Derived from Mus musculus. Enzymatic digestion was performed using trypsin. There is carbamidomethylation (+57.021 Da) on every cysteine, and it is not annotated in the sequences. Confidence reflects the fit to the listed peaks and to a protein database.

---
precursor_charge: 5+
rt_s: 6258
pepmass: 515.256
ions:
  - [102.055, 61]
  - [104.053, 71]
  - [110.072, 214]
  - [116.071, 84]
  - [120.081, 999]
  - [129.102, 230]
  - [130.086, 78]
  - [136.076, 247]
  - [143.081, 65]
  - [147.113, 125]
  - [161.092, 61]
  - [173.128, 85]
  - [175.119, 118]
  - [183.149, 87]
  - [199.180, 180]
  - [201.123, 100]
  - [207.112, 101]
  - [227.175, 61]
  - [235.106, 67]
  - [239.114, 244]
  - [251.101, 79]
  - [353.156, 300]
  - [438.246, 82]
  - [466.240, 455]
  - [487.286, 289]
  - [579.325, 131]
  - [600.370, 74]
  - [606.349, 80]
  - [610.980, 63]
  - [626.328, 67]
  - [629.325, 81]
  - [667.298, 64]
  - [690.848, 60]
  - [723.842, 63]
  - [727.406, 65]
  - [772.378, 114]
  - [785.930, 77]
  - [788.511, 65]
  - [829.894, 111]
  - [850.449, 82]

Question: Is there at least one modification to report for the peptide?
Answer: No reportable modification.

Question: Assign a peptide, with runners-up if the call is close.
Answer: THNILFSTDYETHEFHLPSGVK, high, 99%

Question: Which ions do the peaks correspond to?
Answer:
102.06 → E immonium
110.07 → H immonium
120.08 → F immonium
129.10 → y1-H2O
130.09 → y1-NH3
136.08 → Y immonium
147.11 → y1
199.18 → internal-IL-CO
207.11 → internal-FS-CO
227.18 → internal-IL
235.11 → internal-FS
239.11 → b2
353.16 → b3
438.25 → a4
466.24 → b4
487.29 → y5
579.33 → b5
600.37 → y6
626.33 → y11^2+
690.85 → y12^2+
772.38 → y13^2+
829.89 → y14^2+